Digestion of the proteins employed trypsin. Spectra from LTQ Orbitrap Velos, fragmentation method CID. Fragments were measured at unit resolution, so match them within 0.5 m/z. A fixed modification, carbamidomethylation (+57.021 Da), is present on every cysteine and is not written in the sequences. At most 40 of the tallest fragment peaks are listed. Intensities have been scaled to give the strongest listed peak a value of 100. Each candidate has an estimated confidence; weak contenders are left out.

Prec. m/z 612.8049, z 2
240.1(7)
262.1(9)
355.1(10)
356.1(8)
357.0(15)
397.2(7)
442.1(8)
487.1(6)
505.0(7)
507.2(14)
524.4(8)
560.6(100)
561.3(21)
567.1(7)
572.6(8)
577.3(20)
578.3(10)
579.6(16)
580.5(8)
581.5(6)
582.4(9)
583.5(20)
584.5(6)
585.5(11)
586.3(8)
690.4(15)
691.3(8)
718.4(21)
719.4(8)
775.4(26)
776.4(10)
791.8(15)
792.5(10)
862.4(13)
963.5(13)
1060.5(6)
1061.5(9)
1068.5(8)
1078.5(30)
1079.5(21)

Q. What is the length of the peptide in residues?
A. 11 residues long.

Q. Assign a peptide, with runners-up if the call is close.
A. {"RPGMYIGSTDK": "99%"}

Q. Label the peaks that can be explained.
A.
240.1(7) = ?
262.1(9) = y2
355.1(10) = ?
356.1(8) = ?
357.0(15) = ?
397.2(7) = ?
442.1(8) = b4
487.1(6) = ?
505.0(7) = ?
507.2(14) = y5
524.4(8) = ?
560.6(100) = ?
561.3(21) = ?
567.1(7) = ?
572.6(8) = ?
577.3(20) = a5
578.3(10) = ?
579.6(16) = ?
580.5(8) = ?
581.5(6) = ?
582.4(9) = ?
583.5(20) = ?
584.5(6) = ?
585.5(11) = ?
586.3(8) = ?
690.4(15) = a6
691.3(8) = ?
718.4(21) = b6
719.4(8) = b6 iso1
775.4(26) = b7
776.4(10) = b7 iso1
791.8(15) = ?
792.5(10) = ?
862.4(13) = b8
963.5(13) = b9
1060.5(6) = b10-18
1061.5(9) = b10-17
1068.5(8) = y10
1078.5(30) = b10
1079.5(21) = b10 iso1

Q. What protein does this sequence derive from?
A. DNA topoisomerase (ATP-hydrolyzing) (parE, Q602B5, Mesomycoplasma hyopneumoniae), residues 20 to 30.

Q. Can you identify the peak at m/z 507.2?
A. m/z 507.2 is assigned as y5, that is, the last 5 residues (GSTDK), charge 1+.